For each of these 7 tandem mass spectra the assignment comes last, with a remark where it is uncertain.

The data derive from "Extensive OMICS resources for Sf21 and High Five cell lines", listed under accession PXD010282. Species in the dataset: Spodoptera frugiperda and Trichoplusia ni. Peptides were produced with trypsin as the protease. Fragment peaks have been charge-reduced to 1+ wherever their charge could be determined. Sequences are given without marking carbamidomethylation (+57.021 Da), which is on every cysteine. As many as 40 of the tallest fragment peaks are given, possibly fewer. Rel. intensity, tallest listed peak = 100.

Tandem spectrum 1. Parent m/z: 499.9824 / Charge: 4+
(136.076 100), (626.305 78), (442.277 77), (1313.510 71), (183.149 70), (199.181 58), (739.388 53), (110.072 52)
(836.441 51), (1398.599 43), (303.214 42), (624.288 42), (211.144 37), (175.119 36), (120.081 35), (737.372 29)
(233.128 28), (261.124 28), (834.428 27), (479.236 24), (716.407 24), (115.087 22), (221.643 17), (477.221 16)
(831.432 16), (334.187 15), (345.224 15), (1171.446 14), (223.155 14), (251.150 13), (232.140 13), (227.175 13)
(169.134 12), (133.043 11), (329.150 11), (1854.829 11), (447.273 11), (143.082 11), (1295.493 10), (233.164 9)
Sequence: AACDTSLAQATANLEPIGR plus a calcium ion in place of two protons (+37.947 Da), site not determined 40%; else something else 60%
Annotated peaks:
ion	m/z
a2	115.087
C(cam) immonium	133.043
b2	143.082
y1	175.119
y4^2	221.643
y2	232.140
y3	345.224
y4	442.277
y17	1854.829

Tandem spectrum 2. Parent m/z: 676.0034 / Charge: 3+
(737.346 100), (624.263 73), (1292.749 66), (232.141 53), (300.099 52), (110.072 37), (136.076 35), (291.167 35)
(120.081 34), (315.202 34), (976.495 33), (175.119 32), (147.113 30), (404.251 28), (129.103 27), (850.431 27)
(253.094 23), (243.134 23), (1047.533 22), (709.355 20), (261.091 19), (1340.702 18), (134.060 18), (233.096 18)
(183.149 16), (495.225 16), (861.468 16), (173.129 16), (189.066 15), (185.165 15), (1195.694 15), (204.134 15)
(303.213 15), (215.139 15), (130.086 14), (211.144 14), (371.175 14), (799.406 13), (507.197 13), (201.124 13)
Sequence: HDLEELLEAN[+0.9840]SQEILSGK 99%
Calculated mass: 2024.9902 Da | Precursor mass error: -0.9 ppm | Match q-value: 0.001 | Residues the ladder does not order: H1-D2, L3-E4, S11-I14
Annotated peaks:
ion	m/z
H immonium	110.072
y1-18	129.103
y1-17	130.086
y1	147.113
int(LS-28)	173.129
int(LS)	201.124
y2	204.134
int(LE-28)	215.139
int(LE)	243.134
b2	253.094
y3	291.167
y4	404.251
b4	495.225
b5	624.263
a6	709.355
b6	737.346
b7	850.431
y8	861.468
y9	976.495
y10	1047.533

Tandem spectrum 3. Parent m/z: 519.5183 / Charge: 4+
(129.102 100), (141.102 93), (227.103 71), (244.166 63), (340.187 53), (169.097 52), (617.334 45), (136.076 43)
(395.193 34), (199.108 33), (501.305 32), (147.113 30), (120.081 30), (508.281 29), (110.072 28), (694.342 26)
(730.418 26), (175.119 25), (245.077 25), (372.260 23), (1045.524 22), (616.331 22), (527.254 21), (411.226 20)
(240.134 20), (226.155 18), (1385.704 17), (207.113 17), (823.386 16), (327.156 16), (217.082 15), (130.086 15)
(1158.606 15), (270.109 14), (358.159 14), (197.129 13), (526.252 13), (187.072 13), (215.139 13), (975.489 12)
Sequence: unidentified

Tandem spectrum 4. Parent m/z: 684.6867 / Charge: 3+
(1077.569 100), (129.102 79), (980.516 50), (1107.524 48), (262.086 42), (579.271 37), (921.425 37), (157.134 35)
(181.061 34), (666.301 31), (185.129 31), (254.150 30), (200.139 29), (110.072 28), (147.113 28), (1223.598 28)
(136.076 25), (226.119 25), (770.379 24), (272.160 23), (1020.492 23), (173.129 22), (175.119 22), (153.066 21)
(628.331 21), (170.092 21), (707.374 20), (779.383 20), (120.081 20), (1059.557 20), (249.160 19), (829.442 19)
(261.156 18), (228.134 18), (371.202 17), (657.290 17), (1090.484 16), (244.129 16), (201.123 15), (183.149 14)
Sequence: DKN[+0.9840]GIVLSM[+15.9949]PPIINGDHSK 85%; else something else 15%
Calculated mass: 2051.0357 Da | Precursor mass error: +1.2 ppm | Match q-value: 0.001 | Residues the ladder does not order: D1-K2, N3-V6, L7-M9, P11-I12, N14-D16, H17-S18
Annotated peaks:
ion	m/z
H immonium	110.072
y1-18	129.102
y1	147.113
b2-18	226.119
b2	244.129
y3	371.202
b6	628.331
y6	657.290
y7	770.379
y9	980.516
y10-18	1059.557
y10	1077.569

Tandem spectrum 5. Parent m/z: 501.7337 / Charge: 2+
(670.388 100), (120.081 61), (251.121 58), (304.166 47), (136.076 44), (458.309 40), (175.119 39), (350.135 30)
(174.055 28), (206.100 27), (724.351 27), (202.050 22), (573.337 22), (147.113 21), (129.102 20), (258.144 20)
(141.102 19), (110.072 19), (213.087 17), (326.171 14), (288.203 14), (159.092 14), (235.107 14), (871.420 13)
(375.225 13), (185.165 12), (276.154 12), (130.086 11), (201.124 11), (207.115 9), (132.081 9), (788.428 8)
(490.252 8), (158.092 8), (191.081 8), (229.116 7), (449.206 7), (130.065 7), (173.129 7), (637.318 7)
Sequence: MFSFDVEK 99%
Calculated mass: 1001.4528 Da | Precursor mass error: +0.0 ppm | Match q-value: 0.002 | Residues the ladder does not order: none
Annotated peaks:
ion	m/z
F immonium	120.081
y1-18	129.102
y1-17	130.086
y1	147.113
a2	251.121
y2-18	258.144
y2	276.154
int(SFD)	350.135
y3	375.225
int(SFDV)	449.206
y4	490.252
y5	637.318
y6	724.351
y7	871.420

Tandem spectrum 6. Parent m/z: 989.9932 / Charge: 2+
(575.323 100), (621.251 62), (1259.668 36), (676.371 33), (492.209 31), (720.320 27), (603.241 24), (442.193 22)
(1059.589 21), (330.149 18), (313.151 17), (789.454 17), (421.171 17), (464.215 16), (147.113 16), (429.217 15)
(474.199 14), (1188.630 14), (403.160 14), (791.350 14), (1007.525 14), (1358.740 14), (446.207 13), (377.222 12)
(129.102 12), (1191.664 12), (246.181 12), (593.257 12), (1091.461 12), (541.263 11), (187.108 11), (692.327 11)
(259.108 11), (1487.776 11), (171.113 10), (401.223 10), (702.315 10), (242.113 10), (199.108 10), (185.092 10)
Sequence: YP[+15.9949]SGAEVAEGNVLTPTMVK 70%; else something else 30%
Annotated peaks:
ion	m/z
y1-18	129.102
y1	147.113
int(VA)	171.113
int(TP)	199.108
y2	246.181
b2-18	259.108
int(PTM)	330.149
y3	377.222
b4-18	403.160
b4	421.171
int(PTMV)	429.217
a5	464.215
b5-18	474.199
b5	492.209
y5	575.323
a6	593.257
b6-18	603.241
b6	621.251
y6	676.371
a7	692.327
b7-18	702.315
b7	720.320
y7	789.454
b8	791.350
y10	1059.589
b11	1091.461
y11	1188.630
y12	1259.668
y13	1358.740
y14	1487.776

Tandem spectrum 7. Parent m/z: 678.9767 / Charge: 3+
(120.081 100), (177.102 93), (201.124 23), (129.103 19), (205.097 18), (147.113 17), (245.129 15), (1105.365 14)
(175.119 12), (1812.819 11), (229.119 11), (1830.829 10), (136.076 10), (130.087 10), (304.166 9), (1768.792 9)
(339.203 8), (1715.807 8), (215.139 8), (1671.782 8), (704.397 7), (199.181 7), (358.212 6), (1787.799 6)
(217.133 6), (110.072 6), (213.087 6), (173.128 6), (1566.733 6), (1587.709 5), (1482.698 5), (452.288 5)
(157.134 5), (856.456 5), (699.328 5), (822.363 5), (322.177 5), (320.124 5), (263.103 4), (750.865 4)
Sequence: GFDSESEVTDLITQLNTK with a calcium ion in place of two protons (+37.947 Da); the site is not settled 40%; else something else 60%
Annotated peaks:
ion	m/z
F immonium	120.081
y1-18	129.103
y1-17	130.087
y1	147.113
int(VT-28)	173.128
a2	177.102
int(VT)	201.124
b2	205.097
int(IT)	215.139
int(EV)	229.119
int(FD)	263.103
b3	320.124
y6	704.397
b10	1105.365
y15	1715.807
y16-18	1812.819
y16	1830.829